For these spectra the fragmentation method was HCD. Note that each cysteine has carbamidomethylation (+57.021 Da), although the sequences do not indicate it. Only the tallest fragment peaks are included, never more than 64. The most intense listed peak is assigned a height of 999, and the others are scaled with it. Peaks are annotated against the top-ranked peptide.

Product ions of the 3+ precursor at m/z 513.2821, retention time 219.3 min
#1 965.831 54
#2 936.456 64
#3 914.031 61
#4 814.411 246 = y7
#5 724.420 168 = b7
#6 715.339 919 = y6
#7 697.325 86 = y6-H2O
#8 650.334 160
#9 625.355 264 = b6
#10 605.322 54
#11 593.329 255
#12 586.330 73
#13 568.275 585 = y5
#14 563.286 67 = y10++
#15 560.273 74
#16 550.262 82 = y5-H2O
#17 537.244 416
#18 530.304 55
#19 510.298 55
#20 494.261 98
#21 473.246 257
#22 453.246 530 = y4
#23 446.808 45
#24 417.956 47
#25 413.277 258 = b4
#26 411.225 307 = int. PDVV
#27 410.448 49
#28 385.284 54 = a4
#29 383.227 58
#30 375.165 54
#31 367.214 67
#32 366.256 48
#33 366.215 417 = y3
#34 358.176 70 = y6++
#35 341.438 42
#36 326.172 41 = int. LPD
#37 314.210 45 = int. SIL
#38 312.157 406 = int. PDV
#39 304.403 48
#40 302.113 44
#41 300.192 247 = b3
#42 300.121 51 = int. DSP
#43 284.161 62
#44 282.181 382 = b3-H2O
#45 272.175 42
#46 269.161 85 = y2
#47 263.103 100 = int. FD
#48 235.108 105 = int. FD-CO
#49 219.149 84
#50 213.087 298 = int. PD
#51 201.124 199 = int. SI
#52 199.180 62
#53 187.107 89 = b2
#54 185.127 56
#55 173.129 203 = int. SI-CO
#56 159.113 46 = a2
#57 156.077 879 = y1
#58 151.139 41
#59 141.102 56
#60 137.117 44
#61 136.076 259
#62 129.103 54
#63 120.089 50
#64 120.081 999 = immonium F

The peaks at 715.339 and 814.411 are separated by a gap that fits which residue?
The observed gap, 99.072, agrees with the residue mass of valine (V), 99.068.

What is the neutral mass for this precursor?
In daltons, 1536.824, from (m/z − 1.00728) × 3.

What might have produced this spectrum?
VSILPDVVFDSPLH 99%

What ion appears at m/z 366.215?
The annotation at m/z 366.215 is y3, which stands for the last 3 residues (PLH), charge 1+.

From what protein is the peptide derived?
Suppressor of fused homolog (SUFU, Q9UMX1), residues 471 to 484.

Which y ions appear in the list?
y1, y2, y3, y4, y5, y6, y7 and y10.

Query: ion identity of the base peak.
m/z 120.081: immonium F, the immonium ion of phenylalanine.